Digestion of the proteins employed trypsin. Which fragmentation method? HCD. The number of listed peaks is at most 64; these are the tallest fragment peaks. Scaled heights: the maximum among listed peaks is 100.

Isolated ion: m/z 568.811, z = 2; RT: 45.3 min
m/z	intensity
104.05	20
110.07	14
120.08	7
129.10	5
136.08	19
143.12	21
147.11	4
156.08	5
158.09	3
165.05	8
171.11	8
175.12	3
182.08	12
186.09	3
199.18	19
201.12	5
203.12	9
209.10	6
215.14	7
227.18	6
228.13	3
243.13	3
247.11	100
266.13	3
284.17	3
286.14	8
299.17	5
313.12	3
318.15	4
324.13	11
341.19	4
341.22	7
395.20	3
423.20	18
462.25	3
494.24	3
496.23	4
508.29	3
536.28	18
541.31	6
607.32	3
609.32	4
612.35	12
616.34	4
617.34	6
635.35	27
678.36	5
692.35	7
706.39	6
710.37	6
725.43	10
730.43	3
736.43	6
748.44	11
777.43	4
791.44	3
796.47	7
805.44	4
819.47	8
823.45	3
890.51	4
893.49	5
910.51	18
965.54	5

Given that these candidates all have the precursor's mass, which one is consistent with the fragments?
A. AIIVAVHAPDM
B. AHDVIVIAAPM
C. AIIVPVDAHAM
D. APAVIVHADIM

Selected: B, AHDVIVIAAPM.

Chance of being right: 99%
Fragment ions: 104.05 M immonium, 110.07 H immonium, 209.10 b2, 247.11 y2, 318.15 y3, 324.13 b3, 395.20 a4, 423.20 b4, 508.29 a5, 536.28 b5, 617.34 b6-H2O, 635.35 b6, 730.43 b7-H2O, 748.44 b7, 819.47 b8, 890.51 b9, 910.51 y9-H2O